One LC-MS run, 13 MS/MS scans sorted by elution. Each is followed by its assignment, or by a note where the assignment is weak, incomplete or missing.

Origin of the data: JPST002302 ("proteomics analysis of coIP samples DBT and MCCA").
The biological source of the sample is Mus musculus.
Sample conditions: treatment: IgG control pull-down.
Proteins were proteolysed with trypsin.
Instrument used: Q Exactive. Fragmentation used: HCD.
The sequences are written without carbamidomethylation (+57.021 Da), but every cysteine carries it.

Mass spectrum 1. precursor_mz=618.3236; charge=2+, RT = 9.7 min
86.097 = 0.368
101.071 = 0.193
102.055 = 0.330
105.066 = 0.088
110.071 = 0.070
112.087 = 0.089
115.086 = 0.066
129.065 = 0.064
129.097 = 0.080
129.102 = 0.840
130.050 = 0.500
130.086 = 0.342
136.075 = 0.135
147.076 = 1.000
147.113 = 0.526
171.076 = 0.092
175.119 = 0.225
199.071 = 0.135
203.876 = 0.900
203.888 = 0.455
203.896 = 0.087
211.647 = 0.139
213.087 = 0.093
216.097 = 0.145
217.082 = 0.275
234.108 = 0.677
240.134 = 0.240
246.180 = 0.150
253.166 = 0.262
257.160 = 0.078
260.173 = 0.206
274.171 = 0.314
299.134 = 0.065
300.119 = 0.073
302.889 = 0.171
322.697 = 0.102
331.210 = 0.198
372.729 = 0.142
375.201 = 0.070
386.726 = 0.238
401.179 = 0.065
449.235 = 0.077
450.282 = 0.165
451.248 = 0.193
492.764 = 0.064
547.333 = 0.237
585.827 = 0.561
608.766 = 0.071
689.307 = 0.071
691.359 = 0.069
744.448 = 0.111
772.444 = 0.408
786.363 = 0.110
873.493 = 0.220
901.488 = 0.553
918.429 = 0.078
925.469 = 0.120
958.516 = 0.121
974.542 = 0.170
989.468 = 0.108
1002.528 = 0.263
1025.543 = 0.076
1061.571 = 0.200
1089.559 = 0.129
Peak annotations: 86.097 -> L/I immonium | 101.071 -> Q immonium | 102.055 -> E immonium | 112.087 -> R-NH3 immonium | 129.065 -> y1-H2O | 130.050 -> y1-NH3 | 147.076 -> y1 | 216.097 -> y2-H2O | 217.082 -> y2-NH3 | 234.108 -> y2 | 274.171 -> b5++ | 322.697 -> b6++ | 386.726 -> b7++ | 450.282 -> b4 | 451.248 -> b8++ | 492.764 -> b9-H2O++ | 547.333 -> b5 | 689.307 -> y6 | 744.448 -> a7 | 772.444 -> b7 | 786.363 -> y7 | 873.493 -> a8 | 901.488 -> b8 | 974.542 -> a9 | 1002.528 -> b9 | 1061.571 -> a10 | 1089.559 -> b10
Ranking:
- [Delta:H(2)C(2)]-LRGPPPQETSQ (55%)
Neutral mass: 1234.633 Da

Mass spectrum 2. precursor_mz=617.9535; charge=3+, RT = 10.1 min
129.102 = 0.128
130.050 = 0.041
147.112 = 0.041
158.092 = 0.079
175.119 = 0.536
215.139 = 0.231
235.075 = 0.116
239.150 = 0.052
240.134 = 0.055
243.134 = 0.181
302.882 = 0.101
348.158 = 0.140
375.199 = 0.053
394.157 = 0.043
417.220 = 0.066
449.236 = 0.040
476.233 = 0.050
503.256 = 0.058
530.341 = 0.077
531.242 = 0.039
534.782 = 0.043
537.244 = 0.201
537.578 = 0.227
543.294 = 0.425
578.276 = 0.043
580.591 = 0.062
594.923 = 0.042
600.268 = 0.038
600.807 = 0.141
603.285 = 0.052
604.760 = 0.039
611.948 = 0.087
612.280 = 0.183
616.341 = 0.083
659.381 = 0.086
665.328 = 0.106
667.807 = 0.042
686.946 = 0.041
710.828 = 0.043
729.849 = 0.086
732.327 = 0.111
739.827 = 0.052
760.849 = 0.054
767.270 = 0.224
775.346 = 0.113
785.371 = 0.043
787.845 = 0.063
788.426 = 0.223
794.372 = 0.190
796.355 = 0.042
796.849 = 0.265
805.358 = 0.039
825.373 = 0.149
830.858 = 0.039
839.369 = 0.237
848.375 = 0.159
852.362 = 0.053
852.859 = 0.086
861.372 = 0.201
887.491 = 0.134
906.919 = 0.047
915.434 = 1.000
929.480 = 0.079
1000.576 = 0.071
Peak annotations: 158.092 -> y1-NH3 | 175.119 -> y1 | 215.139 -> a2 | 243.134 -> b2 | 375.199 -> y3 | 394.157 -> b3 | 503.256 -> y4 | 534.782 -> y9-NH3++ | 537.244 -> y13+++ | 537.578 -> y13+++ isotope | 543.294 -> y9++ | 600.807 -> y10++ | 611.948 -> prec-H2O+++ | 612.280 -> prec-NH3+++ | 616.341 -> y5 | 665.328 -> y11++ | 729.849 -> y12++ | 767.270 -> b6 | 796.355 -> y13-H2O++ | 796.849 -> y13-NH3++ | 805.358 -> y13++ | 830.858 -> b14-NH3++ | 839.369 -> b14++ | 861.372 -> y14-NH3++ | 929.480 -> y8
Ranking:
- LEEEEDRGQQLQAER with a sodium ion in place of a proton (+21.982 Da); the site is not settled (90%)
Organism: Mus musculus; Neutral mass: 1850.839 Da

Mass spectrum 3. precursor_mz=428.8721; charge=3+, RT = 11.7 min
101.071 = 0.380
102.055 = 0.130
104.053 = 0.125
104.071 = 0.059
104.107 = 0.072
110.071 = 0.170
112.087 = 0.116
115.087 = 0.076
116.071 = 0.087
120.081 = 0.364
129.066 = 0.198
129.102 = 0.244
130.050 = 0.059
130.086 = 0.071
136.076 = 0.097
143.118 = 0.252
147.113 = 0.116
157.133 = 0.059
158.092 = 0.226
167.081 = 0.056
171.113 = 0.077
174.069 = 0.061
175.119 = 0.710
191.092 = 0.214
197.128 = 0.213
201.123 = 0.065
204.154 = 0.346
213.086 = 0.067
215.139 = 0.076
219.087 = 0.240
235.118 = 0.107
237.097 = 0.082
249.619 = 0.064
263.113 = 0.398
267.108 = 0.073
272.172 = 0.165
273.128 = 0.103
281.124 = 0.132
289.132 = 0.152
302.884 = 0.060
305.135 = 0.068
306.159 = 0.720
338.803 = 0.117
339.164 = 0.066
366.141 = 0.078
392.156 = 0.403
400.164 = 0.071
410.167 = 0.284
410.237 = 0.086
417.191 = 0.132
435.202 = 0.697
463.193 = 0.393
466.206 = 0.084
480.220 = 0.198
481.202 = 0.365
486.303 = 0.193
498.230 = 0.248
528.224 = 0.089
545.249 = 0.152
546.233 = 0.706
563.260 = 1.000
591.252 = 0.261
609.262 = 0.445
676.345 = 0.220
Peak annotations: 101.071 -> Q immonium | 102.055 -> E immonium | 104.053 -> M immonium | 110.071 -> H immonium | 112.087 -> R-NH3 immonium | 116.071 -> a1 | 158.092 -> y1-NH3 | 175.119 -> y1 | 263.113 -> b2-H2O | 267.108 -> internal HE | 273.128 -> y4-H2O++ | 281.124 -> b2 | 289.132 -> y2-NH3 | 305.135 -> b5++ | 306.159 -> y2 | 392.156 -> b3-H2O | 410.167 -> b3 | 417.191 -> y3-H2O | 435.202 -> y3 | 463.193 -> b4-H2O | 466.206 -> internal HEAQ | 481.202 -> b4 | 545.249 -> y4-H2O | 546.233 -> y4-NH3 | 563.260 -> y4 | 591.252 -> b5-H2O | 609.262 -> b5 | 676.345 -> y5
Ranking:
- [Acetyl]-THEAQIQEMR (90%)
Organism: Mus musculus; Neutral mass: 1283.594 Da

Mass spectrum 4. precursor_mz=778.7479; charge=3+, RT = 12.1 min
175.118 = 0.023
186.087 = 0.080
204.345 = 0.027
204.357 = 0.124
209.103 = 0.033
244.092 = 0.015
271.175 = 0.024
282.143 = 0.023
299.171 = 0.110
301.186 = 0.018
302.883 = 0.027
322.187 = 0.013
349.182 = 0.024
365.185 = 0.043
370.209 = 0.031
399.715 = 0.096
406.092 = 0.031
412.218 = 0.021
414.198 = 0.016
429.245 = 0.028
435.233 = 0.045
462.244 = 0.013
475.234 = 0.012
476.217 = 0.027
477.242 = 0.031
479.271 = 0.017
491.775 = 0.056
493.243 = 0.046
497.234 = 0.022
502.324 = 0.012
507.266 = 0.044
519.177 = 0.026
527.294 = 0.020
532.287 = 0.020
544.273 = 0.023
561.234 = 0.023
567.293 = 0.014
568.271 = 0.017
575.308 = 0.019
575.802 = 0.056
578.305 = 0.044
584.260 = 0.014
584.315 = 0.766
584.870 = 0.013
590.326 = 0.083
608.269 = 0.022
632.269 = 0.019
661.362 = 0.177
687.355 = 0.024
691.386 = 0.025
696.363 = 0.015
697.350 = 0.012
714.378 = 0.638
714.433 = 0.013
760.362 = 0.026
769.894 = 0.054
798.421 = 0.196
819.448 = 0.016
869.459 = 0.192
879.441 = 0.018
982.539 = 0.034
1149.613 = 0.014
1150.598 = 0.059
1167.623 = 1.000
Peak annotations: nothing assigned
Ranking: none found
Neutral mass: 2333.222 Da

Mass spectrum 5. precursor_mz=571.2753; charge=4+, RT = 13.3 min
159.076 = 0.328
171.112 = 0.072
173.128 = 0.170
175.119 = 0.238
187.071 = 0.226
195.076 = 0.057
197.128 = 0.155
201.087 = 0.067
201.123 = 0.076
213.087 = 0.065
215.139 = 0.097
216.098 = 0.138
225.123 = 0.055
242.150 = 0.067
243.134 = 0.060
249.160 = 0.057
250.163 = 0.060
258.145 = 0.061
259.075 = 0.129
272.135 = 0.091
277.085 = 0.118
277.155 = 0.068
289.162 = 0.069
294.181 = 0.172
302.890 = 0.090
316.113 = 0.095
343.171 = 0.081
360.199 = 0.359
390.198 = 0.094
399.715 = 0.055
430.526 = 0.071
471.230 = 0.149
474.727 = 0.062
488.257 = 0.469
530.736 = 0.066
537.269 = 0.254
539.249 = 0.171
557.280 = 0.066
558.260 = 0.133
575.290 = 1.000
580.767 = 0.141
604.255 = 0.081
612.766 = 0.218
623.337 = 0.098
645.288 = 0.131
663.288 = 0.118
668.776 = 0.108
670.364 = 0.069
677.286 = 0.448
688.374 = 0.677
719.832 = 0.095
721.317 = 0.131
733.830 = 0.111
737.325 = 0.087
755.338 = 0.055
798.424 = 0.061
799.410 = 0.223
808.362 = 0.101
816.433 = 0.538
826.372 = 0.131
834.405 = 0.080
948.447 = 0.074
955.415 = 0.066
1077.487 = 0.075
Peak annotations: 159.076 -> internal EG-CO | 173.128 -> internal LS-CO | 175.119 -> y1 | 187.071 -> internal EG | 201.123 -> internal LS | 215.139 -> internal EI-CO | 216.098 -> internal SQ | 225.123 -> internal EI-H2O | 242.150 -> internal IQ | 243.134 -> internal EI | 259.075 -> internal EM[Oxidation]-H2O | 272.135 -> y2-NH3 | 277.085 -> internal EM[Oxidation] | 289.162 -> y2 | 343.171 -> y3-NH3 | 360.199 -> y3 | 399.715 -> y7-H2O++ | 471.230 -> y4-NH3 | 474.727 -> b8++ | 488.257 -> y4 | 530.736 -> b9-NH3++ | 539.249 -> b9++ | 557.280 -> y5-H2O | 558.260 -> y5-NH3 | 575.290 -> y5 | 604.255 -> b10-NH3++ | 612.766 -> b10++ | 668.776 -> b11-NH3++ | 670.364 -> y6-H2O | 677.286 -> b11++ | 688.374 -> y6 | 721.317 -> b6 | 733.830 -> b12++ | 798.424 -> y7-H2O | 799.410 -> y7-NH3 | 816.433 -> y7 | 834.405 -> b7 | 948.447 -> b8 | 1077.487 -> b9
Ranking:
- KKM[Dioxidation]EGDLNEM[Oxidation]EIQLSQANR (85%)
Neutral mass: 2281.072 Da

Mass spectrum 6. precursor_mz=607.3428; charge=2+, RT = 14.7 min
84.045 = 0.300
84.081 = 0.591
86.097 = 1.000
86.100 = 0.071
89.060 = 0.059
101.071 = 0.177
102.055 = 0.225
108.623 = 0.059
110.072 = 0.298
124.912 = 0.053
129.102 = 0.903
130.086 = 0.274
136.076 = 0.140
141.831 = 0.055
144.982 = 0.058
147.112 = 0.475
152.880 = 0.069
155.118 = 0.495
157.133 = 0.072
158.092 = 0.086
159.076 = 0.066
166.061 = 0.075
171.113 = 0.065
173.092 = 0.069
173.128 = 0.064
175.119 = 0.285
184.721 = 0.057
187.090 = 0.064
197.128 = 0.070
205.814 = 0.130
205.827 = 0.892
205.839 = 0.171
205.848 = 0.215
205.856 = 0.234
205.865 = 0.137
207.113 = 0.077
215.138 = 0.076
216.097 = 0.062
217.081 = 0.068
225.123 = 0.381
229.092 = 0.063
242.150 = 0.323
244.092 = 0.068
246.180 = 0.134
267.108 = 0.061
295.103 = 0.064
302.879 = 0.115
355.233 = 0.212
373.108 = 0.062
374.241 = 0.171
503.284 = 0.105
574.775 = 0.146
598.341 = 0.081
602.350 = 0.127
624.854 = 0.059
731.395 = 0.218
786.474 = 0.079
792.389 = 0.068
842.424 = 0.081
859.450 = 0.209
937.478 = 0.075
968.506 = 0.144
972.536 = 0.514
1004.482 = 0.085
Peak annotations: 84.045 -> E-H2O immonium | 84.081 -> K-NH3 immonium | 86.097 -> L/I immonium | 101.071 -> Q immonium | 102.055 -> E immonium | 129.102 -> y1-H2O | 130.086 -> y1-NH3 | 147.112 -> y1 | 225.123 -> b2-NH3 | 242.150 -> b2 | 246.180 -> y2 | 355.233 -> b3 | 374.241 -> y4 | 503.284 -> y5 | 598.341 -> prec-H2O++ | 602.350 -> y6 | 731.395 -> y7 | 842.424 -> y8-NH3 | 859.450 -> y8 | 968.506 -> b9 | 972.536 -> y9
Ranking:
- [Delta:H(2)C(2)]-SKLQEVEGAVK (85%)
Organism: Mus musculus; Neutral mass: 1212.671 Da

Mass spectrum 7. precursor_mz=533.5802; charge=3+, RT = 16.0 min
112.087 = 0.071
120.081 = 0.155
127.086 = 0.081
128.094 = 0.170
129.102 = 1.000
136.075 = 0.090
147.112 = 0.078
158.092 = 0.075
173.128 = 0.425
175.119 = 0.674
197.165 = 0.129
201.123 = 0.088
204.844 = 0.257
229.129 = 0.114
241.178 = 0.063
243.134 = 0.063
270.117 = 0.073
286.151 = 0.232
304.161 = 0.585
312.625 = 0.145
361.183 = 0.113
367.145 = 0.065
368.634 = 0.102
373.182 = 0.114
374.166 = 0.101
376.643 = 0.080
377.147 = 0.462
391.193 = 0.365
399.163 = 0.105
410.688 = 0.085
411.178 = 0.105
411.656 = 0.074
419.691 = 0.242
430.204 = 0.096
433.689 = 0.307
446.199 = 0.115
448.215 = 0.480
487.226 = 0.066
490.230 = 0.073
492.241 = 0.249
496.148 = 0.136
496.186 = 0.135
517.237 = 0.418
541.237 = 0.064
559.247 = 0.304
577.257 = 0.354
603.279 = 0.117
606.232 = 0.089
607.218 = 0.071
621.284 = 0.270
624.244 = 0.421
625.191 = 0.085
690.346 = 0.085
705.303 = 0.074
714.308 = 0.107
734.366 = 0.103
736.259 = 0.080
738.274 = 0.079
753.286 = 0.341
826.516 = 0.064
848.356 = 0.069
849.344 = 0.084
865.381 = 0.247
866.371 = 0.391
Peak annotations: 112.087 -> R-NH3 immonium | 158.092 -> y1-NH3 | 175.119 -> y1 | 286.151 -> y2-H2O | 304.161 -> y2 | 373.182 -> y3-H2O | 374.166 -> y3-NH3 | 376.643 -> b6++ | 391.193 -> y3 | 492.241 -> y4 | 621.284 -> y5 | 734.366 -> y6
Ranking:
- KLAEQELIETSER with an iron(III) ion in place of three protons (+52.911 Da); the site is not settled (90%)
Neutral mass: 1597.719 Da

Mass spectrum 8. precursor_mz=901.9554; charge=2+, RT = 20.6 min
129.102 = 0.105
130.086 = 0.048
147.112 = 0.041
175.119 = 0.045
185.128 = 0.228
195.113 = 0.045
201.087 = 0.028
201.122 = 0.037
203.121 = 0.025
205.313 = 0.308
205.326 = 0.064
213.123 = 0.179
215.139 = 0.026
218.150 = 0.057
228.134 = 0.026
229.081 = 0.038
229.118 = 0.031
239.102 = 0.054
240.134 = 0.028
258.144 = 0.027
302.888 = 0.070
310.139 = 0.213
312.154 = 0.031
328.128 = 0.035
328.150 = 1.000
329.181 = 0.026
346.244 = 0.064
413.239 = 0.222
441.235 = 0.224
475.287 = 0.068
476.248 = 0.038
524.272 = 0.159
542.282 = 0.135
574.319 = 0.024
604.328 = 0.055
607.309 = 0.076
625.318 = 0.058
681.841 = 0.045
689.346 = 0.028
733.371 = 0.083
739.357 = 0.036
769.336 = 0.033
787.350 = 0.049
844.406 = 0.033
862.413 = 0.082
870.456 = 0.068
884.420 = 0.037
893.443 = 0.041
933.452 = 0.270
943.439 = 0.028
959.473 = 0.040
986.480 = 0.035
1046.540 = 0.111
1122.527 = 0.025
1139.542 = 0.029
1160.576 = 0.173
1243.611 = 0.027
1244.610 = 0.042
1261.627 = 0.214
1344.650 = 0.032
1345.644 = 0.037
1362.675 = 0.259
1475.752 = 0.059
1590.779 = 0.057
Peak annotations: 129.102 -> y1-H2O | 130.086 -> y1-NH3 | 147.112 -> y1 | 185.128 -> a2 | 195.113 -> b2-H2O | 201.087 -> internal AE | 201.122 -> y2-NH3 | 213.123 -> b2 | 215.139 -> internal LT | 218.150 -> y2 | 228.134 -> internal NL | 229.118 -> internal DL | 240.134 -> internal EK-H2O | 258.144 -> internal EK | 310.139 -> b3-H2O | 328.150 -> b3 | 329.181 -> internal TNL | 346.244 -> y3 | 413.239 -> a4 | 441.235 -> b4 | 475.287 -> y4 | 524.272 -> b5-H2O | 542.282 -> b5 | 604.328 -> y5 | 625.318 -> b6-H2O | 681.841 -> y12++ | 733.371 -> y6 | 739.357 -> b7-H2O | 844.406 -> y7-H2O | 862.413 -> y7 | 870.456 -> b8 | 893.443 -> prec-NH3++ | 933.452 -> y8 | 1046.540 -> y9 | 1160.576 -> y10 | 1243.611 -> y11-H2O | 1261.627 -> y11 | 1344.650 -> y12-H2O | 1345.644 -> y12-NH3 | 1362.675 -> y12 | 1475.752 -> y13 | 1590.779 -> y14
Ranking:
- [Delta:H(2)C(2)]-VSDLTTNLAEEEEKAK (85%)
Organism: Mus musculus; Neutral mass: 1801.896 Da

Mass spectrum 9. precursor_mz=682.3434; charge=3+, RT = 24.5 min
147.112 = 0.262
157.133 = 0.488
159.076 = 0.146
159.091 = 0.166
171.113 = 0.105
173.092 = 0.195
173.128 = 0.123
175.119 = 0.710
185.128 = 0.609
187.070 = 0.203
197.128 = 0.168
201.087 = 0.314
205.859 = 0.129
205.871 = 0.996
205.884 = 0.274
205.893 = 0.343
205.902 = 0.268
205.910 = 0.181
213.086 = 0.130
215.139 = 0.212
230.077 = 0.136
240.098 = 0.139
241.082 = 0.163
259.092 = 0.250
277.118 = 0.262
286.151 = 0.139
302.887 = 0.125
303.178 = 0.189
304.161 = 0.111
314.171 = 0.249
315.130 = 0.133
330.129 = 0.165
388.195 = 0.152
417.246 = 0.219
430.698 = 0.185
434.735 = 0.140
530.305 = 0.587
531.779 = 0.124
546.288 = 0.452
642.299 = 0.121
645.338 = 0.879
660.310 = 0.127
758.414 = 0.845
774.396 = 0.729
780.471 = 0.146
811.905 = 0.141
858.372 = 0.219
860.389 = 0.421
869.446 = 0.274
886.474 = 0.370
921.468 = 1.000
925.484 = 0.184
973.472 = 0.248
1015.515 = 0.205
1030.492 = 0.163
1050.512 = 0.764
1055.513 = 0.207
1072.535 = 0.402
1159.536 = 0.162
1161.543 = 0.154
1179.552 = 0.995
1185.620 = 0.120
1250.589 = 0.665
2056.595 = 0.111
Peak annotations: 175.119 -> y1 | 286.151 -> y2-NH3 | 303.178 -> y2 | 314.171 -> internal AEL | 315.130 -> internal GEQ | 430.698 -> b8++ | 434.735 -> y7-H2O++ | 530.305 -> y4 | 642.299 -> b6-H2O | 645.338 -> y5 | 660.310 -> b6 | 758.414 -> y6 | 860.389 -> b8 | 869.446 -> y7-NH3 | 886.474 -> y7 | 973.472 -> b9 | 1015.515 -> y8 | 1030.492 -> b10 | 1055.513 -> y9-NH3 | 1072.535 -> y9 | 1159.536 -> b11 | 1185.620 -> y10
Ranking:
- KHADSVAELGEQIDNLQR plus a sodium ion in place of a proton (+21.982 Da), site not determined (90%)
Neutral mass: 2044.008 Da

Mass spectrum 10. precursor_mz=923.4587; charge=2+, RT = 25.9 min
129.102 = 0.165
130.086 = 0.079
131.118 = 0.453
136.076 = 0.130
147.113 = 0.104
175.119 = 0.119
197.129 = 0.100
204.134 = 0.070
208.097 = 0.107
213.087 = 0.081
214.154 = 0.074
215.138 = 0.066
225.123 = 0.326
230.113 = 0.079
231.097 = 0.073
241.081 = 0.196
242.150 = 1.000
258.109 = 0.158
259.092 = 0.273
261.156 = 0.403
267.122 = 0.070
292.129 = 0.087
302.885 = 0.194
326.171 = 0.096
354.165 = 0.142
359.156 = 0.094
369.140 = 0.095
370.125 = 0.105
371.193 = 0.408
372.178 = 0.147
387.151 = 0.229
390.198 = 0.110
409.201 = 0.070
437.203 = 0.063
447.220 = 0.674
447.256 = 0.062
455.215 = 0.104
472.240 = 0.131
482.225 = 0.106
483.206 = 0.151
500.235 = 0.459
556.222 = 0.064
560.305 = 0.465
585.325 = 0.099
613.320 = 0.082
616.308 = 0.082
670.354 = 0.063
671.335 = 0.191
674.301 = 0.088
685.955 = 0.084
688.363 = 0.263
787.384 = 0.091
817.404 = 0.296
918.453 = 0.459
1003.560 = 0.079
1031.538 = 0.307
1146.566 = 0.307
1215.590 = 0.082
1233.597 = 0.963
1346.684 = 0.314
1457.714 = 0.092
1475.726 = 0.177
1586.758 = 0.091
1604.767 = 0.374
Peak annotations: 129.102 -> y1-H2O | 130.086 -> y1-NH3 | 147.113 -> y1 | 197.129 -> internal LT-H2O | 204.134 -> y2 | 213.087 -> internal TE-H2O | 214.154 -> a2 | 215.138 -> internal LT | 225.123 -> b2-NH3 | 230.113 -> internal QE-CO | 231.097 -> internal TE | 241.081 -> internal EE-H2O | 242.150 -> b2 | 258.109 -> internal QE | 259.092 -> internal EE | 261.156 -> y3 | 354.165 -> b3-NH3 | 359.156 -> internal TEQ | 369.140 -> internal QEE-H2O | 371.193 -> b3 | 372.178 -> internal EEI | 387.151 -> internal QEE | 390.198 -> y4 | 447.220 -> y5 | 472.240 -> a4 | 482.225 -> b4-H2O | 483.206 -> b4-NH3 | 500.235 -> b4 | 560.305 -> y6 | 585.325 -> a5 | 613.320 -> b5 | 670.354 -> y7-H2O | 671.335 -> y7-NH3 | 688.363 -> y7 | 817.404 -> y8 | 918.453 -> y9 | 1031.538 -> y10 | 1146.566 -> y11 | 1215.590 -> y12-H2O | 1233.597 -> y12 | 1346.684 -> y13 | 1457.714 -> y14-H2O | 1475.726 -> y14 | 1586.758 -> y15-H2O | 1604.767 -> y15
Ranking:
- LQEEISDLTEQLGEGGK (99%)
Organism: Mus musculus; Neutral mass: 1844.903 Da

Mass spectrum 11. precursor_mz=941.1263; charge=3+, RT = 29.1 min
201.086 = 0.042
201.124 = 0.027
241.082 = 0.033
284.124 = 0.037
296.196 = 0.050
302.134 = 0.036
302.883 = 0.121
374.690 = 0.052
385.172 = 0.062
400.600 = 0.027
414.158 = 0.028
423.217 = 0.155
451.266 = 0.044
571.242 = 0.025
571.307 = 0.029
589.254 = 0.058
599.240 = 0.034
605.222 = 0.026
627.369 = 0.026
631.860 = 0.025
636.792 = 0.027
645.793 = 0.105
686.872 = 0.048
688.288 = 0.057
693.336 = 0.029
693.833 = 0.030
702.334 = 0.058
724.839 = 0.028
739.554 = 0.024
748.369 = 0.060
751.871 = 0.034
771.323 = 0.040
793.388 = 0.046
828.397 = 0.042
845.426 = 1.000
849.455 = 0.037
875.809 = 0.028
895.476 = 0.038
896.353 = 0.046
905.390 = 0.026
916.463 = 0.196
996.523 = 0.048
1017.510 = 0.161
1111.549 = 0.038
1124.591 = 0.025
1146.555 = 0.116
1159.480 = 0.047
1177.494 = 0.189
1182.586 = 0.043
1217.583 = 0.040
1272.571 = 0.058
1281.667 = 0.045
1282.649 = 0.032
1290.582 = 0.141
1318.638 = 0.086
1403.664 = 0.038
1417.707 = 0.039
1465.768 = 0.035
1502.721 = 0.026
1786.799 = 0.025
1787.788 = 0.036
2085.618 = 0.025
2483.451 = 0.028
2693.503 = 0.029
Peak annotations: 201.086 -> internal AE | 201.124 -> internal VT | 284.124 -> internal TAE-H2O | 302.134 -> internal TAE | 374.690 -> y6++ | 414.158 -> b5-H2O | 423.217 -> y7++ | 599.240 -> b7-H2O | 688.288 -> b8 | 748.369 -> y6 | 771.323 -> b9-H2O | 828.397 -> y7-NH3 | 845.426 -> y7 | 916.463 -> y8 | 1017.510 -> y9 | 1146.555 -> y10 | 1159.480 -> b13-H2O | 1177.494 -> b13 | 1217.583 -> y11 | 1272.571 -> b14-H2O | 1290.582 -> b14 | 1318.638 -> y12 | 1403.664 -> b15 | 1417.707 -> y13 | 1502.721 -> b16
Ranking:
- ATN[Deamidated]GSGQATSTAELLVTAETAPPNFSQR with an M+1 precursor (90%)
Organism: Mus musculus; Neutral mass: 2820.357 Da (M+1 peak)

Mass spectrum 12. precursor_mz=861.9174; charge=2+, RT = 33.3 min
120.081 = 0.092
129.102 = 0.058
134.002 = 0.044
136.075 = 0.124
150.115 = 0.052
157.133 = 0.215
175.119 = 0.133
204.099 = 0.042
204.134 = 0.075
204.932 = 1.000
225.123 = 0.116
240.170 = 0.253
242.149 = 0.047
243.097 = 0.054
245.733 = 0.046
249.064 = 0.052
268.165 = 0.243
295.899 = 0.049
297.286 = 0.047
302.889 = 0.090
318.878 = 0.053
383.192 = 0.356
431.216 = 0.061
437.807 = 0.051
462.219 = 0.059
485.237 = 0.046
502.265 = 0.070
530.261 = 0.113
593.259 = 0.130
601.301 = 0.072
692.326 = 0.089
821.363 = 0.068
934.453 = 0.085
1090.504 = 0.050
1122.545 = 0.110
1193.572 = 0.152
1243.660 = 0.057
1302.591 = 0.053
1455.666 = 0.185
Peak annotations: 120.081 -> F immonium | 129.102 -> y1-H2O | 204.134 -> y2 | 240.170 -> a2 | 268.165 -> b2 | 383.192 -> b3 | 431.216 -> internal STIE | 462.219 -> y4 | 502.265 -> a4 | 530.261 -> b4 | 593.259 -> y5 | 601.301 -> b5 | 692.326 -> y6 | 821.363 -> y7 | 934.453 -> y8 | 1193.572 -> y11 | 1455.666 -> y13
Ranking:
- [Delta:H(2)C(2)]-LQDFASTIEVMEEGK (85%)
Organism: Mus musculus; Neutral mass: 1721.820 Da

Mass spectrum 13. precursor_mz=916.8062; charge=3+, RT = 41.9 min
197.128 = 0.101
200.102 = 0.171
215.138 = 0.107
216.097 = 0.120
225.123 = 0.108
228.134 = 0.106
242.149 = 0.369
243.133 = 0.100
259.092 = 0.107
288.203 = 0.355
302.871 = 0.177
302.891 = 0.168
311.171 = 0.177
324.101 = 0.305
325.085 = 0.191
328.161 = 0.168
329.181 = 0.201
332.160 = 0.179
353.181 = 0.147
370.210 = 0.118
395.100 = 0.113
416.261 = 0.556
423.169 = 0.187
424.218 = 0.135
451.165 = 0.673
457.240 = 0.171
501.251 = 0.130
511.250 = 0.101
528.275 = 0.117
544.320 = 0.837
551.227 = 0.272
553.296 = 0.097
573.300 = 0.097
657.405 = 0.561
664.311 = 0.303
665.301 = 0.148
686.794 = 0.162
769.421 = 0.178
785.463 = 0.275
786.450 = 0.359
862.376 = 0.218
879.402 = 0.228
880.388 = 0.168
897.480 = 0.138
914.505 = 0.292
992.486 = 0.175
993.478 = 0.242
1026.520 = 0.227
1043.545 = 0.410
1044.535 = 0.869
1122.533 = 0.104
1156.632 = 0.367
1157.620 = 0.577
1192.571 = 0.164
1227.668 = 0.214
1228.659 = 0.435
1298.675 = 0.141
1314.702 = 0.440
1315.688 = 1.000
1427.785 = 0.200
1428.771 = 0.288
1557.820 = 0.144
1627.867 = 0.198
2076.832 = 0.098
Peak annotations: 200.102 -> internal QA | 215.138 -> internal Q[Deamidated]I-CO | 228.134 -> internal VQ | 242.149 -> internal QL | 243.133 -> internal Q[Deamidated]I | 259.092 -> internal EE | 288.203 -> y2 | 311.171 -> internal QLS-H2O | 324.101 -> b2 | 328.161 -> internal QAQ | 329.181 -> internal QLS | 370.210 -> internal QLQ | 416.261 -> y3 | 423.169 -> b3 | 501.251 -> internal CVQL | 544.320 -> y4 | 551.227 -> b4 | 657.405 -> y5 | 664.311 -> b5 | 769.421 -> y13-H2O++ | 785.463 -> y6 | 862.376 -> b7-H2O | 880.388 -> b7 | 897.480 -> y7-NH3 | 914.505 -> y7 | 993.478 -> b8 | 1026.520 -> y8-NH3 | 1043.545 -> y8 | 1156.632 -> y9 | 1192.571 -> b10 | 1227.668 -> y10 | 1314.702 -> y11 | 1427.785 -> y12
Ranking:
- YCVQLSQ[Deamidated]IQAQISALEEQLQQIR with an M+1 precursor (45%)
- YCVQLSQIQAQ[Deamidated]ISALEEQLQQIR with an M+1 precursor (30%)
Neutral mass: 2747.397 Da (M+1 peak)